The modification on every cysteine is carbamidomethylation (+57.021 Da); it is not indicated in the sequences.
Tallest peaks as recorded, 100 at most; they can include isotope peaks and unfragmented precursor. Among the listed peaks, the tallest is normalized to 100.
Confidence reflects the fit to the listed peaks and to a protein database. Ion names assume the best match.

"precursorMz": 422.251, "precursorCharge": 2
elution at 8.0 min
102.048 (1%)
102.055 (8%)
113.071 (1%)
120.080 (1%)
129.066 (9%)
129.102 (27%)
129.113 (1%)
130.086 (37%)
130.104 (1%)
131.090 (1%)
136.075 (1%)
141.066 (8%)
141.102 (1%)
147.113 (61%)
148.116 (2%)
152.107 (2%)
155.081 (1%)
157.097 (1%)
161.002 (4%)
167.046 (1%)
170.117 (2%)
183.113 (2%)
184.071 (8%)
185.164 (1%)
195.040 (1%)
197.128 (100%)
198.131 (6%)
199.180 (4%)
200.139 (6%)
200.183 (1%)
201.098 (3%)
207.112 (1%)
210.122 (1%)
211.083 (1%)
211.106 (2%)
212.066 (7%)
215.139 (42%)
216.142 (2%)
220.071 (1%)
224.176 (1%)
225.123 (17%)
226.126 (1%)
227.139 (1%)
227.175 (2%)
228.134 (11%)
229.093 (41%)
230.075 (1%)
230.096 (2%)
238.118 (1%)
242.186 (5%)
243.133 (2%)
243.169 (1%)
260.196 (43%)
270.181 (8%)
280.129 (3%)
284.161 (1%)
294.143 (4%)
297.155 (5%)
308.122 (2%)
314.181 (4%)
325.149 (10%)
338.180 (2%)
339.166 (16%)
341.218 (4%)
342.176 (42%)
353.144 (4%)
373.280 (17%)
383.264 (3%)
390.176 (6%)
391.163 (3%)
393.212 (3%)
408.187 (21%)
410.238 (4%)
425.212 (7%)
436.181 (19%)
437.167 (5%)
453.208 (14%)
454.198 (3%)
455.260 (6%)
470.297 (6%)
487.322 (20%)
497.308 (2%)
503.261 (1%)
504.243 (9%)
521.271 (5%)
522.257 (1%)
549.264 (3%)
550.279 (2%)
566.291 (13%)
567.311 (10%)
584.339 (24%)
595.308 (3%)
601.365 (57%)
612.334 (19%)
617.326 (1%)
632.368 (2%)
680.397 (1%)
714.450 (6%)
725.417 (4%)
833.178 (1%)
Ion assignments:
147.113: y_1
260.196: y_2
373.280: y_3
487.322: y_4
601.365: y_5
714.450: y_6
243.133: b_2
129.102: y_1-H2O
130.086: y_1-NH3
242.186: y_2-H2O
243.169: y_2-NH3
470.297: y_4-NH3
584.339: y_5-NH3
225.123: b_2-H2O
339.166: b_3-H2O
453.208: b_4-H2O
566.291: b_5-H2O
102.055: a_1
215.139: a_2
199.180: int(II-CO)
200.139: int(IN-CO)
201.098: int(NN-CO)
227.175: int(II)
228.134: int(IN)
229.093: int(NN)
341.218: int(NII)
342.176: int(INN)
455.260: int(INNI)
130.104: y_1-H2O isotope
131.090: y_1-NH3 isotope
148.116: y_1 isotope
200.183: int(II-CO) isotope
216.142: a_2 isotope
226.126: b_2-H2O isotope
230.096: int(NN) isotope
Best hit: EINNIIK
Probability correct: 0.50
Lower-ranked matches: ELNNLLK (confidence 0.20); EINNLLK (confidence 0.20); ELNNLIK (confidence 0.05)
These differ only by I and L, which have the same mass.

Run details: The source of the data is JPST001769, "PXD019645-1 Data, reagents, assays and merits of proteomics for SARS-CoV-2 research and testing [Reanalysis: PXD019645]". Enzymatic digestion was performed using trypsin. Acquisition was done on Orbitrap Fusion Lumos.